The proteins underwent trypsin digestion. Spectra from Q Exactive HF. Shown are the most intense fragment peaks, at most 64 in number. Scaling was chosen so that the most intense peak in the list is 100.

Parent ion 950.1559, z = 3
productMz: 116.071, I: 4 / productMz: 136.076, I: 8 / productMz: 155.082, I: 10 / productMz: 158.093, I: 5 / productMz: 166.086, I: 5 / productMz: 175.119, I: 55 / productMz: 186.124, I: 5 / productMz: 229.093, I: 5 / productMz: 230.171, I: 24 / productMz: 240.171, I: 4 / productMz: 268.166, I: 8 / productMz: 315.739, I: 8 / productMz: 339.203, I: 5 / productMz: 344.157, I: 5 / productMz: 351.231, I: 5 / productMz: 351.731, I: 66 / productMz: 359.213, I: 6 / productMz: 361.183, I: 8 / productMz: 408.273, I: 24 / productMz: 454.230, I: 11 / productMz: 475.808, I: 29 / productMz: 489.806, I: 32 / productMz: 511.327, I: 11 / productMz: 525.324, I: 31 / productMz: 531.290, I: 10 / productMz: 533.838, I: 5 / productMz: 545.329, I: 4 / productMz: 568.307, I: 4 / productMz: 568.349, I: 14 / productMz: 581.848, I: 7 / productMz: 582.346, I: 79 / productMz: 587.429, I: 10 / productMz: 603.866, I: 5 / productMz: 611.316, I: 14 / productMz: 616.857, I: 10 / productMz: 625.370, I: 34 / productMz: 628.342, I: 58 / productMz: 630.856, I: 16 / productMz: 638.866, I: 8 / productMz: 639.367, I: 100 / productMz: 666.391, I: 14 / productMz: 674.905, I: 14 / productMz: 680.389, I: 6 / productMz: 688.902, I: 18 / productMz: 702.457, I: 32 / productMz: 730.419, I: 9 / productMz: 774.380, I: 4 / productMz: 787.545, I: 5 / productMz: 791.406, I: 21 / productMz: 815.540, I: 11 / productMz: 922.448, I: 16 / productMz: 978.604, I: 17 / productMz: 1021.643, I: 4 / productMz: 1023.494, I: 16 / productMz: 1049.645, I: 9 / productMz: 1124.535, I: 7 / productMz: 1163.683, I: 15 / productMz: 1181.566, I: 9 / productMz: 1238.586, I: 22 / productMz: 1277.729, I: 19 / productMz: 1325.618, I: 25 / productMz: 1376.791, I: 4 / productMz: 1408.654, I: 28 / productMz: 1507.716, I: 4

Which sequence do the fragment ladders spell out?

Precursor m/z 950.1559 at 3+ works out to 2847.446 Da neutral mass.

Series: y; read from: C-terminus; start: water plus a proton (19.018):
y1 175.119: +156.101 = R
y ion 361.183: +186.064 = possibly W, or A + D, or E + G (order not shown)
y ion 531.290: +170.107 = possibly A + V, or G + L/I (order not shown)
y ion 628.342: +97.052 = P
y ion 791.406: +163.064 = Y
y ion 922.448: +131.042 = M
y ion 1023.494: +101.046 = T
y ion 1124.535: +101.041 = T
y ion 1181.566: +57.031 = G
y ion 1238.586: +57.020 = G
y ion 1325.618: +87.032 = S
Beyond the last y ion, up to the whole peptide (MH+): 1522.84 = an unread stretch

b ions: N-terminus first, starting mass one proton (1.007):
b1 587.429: +586.422 = K(+229.16) with the terminal +229.16
b2 702.457: +115.028 = D
b3 815.540: +113.083 = L/I
b4 978.604: +163.064 = Y
b5 1049.645: +71.041 = A
b6 1163.683: +114.038 = N
b7 1277.729: +114.046 = N
b8 1376.791: +99.062 = V

Between the cleavages of b 1376.791 and y 1325.618, by the precursor mass: 147.05 = M(+15.99)

From these steps alone: [TMT6plex]-K[TMT6plex]DLYANNVM[Oxidation]SGGTTMYP[gap 170.107][gap 186.064]R. L stands for leucine or isoleucine, which have the same mass.

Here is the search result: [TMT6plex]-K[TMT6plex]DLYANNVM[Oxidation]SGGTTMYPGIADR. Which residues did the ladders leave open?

170.107 Da is GI, whose residues add up to 170.106.
186.064 Da is AD, whose residues add up to 186.064.
Total: 2847.430 Da calculated, 2847.446 Da from the precursor.

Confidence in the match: 99%
Assigned peaks: 136.076 Imm-Y | 155.082 int. PG | 158.093 y(1)-17 | 175.119 y(1) | 229.093 int. NN | 230.171 intact tag | 268.166 int. PGI | 339.203 int. PGIA | 344.157 y(3)-17 | 351.731 b(2)^2 | 361.183 y(3) | 408.273 b(3)^2 | 454.230 int. PGIAD | 489.806 b(4)^2 | 525.324 b(5)^2 | 531.290 y(5) | 582.346 b(6)^2 | 587.429 b(1) | 611.316 y(6)-17 | 628.342 y(6) | 630.856 b(7)-17^2 | 639.367 b(7)^2 | 680.389 b(8)-17^2 | 688.902 b(8)^2 | 702.457 b(2) | 774.380 y(7)-17 | 787.545 a(3) | 791.406 y(7) | 815.540 b(3) | 922.448 y(8) | 978.604 b(4) | 1021.643 a(5) | 1023.494 y(9) | 1049.645 b(5) | 1124.535 y(10) | 1163.683 b(6) | 1181.566 y(11) | 1238.586 y(12) | 1277.729 b(7) | 1325.618 y(13) | 1376.791 b(8) | 1408.654 y(14)-64 | 1507.716 y(15)-64